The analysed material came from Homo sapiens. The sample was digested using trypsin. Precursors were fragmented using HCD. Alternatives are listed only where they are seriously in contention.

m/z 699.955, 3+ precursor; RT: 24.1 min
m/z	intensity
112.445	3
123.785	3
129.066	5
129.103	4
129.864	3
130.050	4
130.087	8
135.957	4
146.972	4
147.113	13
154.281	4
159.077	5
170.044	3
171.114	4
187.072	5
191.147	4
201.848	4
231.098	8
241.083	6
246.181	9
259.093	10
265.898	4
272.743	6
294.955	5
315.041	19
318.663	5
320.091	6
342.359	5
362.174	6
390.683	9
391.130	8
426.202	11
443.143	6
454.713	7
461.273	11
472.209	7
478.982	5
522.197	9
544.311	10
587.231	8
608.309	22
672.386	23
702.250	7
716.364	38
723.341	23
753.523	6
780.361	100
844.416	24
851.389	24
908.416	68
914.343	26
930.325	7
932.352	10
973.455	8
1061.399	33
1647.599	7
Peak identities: 147.113 y1 +K, 246.181 y2 +V, 461.273 y4 +SQ, 608.309 y5 +M[+15.9949], 723.341 y6 +D, 362.174 y6++, 780.361 y7 +G, 390.683 y7++, 851.389 y8 +A, 426.202 y8++, 908.416 y9 +G, 454.713 y9++, 171.114 b2 +IG, 472.209 b5 +DGE, 587.231 b6 +D, 702.250 b7 +D, 932.352 b9 +ET, 1061.399 b10 +E, 129.103 y1-H2O, 130.087 y1-NH3, 544.311 y5-CH4SO, 716.364 y7-CH4SO, 844.416 y9-CH4SO, 914.343 b9-H2O, 129.066 internal GA, 159.077 internal GE-CO, 187.072 internal GE, 231.098 internal ET, 241.083 internal EE-H2O, 259.093 internal EE, 320.091 internal GDM[+15.9949], 391.130 internal AGDM[+15.9949]
Possible peptides:
- IGDGEDDETEEGAGDM[+15.9949]SQVK	99%
Theoretical neutral mass: 2096.8328 Da
Matched intensity: 78%
Source protein: C-Jun-amino-terminal kinase-interacting protein 3 (MAPK8IP3, Q9UPT6)
Order not fixed by the main ion series: I1-G2, D3-E5, E8-T9, S17-Q18